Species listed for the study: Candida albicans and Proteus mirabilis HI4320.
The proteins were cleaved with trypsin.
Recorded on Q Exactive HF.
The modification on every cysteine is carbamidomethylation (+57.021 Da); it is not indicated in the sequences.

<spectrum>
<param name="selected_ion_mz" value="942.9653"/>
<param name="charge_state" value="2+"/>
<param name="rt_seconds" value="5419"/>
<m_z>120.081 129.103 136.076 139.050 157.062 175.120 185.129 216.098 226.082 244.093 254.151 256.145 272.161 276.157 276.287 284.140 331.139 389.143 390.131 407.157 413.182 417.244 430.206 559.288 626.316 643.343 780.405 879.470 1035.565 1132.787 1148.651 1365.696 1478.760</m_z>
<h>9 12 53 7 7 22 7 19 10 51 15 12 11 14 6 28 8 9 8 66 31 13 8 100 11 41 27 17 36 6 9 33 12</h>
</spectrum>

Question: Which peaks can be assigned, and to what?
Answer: 175.120 (y1); 417.244 (y3); 643.343 (y5); 780.405 (y6); 879.470 (y7); 1035.565 (y9); 1148.651 (y10); 1365.696 (y12); 1478.760 (y13); 244.093 (b2); 407.157 (b3); 626.316 (y5-NH3); 226.082 (b2-H2O); 389.143 (b3-H2O); 390.131 (b3-NH3); 216.098 (a2); 136.076 (imm. Y)

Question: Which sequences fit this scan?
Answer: NEYIGCIGVVHPELER 0.99

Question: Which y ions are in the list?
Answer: y1, y3, y5, y6, y7, y9, y10, y12 and y13.